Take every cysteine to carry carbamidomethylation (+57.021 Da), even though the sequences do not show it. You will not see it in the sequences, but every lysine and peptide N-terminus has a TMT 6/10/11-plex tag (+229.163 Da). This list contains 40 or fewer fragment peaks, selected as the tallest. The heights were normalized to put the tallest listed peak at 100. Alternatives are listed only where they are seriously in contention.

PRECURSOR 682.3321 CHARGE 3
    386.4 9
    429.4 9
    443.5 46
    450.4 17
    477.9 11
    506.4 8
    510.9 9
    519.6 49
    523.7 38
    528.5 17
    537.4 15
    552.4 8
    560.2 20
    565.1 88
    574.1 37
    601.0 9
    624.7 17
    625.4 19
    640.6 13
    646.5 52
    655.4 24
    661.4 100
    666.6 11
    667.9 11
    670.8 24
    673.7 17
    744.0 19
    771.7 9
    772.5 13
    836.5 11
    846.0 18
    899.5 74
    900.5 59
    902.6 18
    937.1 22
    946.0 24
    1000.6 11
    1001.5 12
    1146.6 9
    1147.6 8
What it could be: {"VAHSFNCTPIEGM(+15.99)LSH": "65%"}
Matched peaks: 386.4 -> b5^2+; 443.5 -> b6^2+; 450.4 -> y8^2+; 523.7 -> b7^2+; 537.4 -> b3; 560.2 -> y5; 565.1 -> b8-H2O^2+; 574.1 -> b8^2+; 771.7 -> b5 or b12^2+; 836.5 -> b13-H2O^2+; 899.5 -> y8; 1000.6 -> y9; 1146.6 -> b8

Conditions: Organism(s): Homo sapiens. Experimental condition: run type: fraction series; strain: Jurkat; material: cells; health: T-cell acute lymphoblastic leukemia cell line; time: 4 hours; tmt channels: vehicle (DMSO) x3, ALV1 1 µM, ALV2 1 µM; fraction: 17. The proteins had been digested by trypsin. Instrument used: Orbitrap Fusion Lumos. Fragmentation used: CID. Low-resolution MS/MS; allow 0.5 m/z on fragment masses.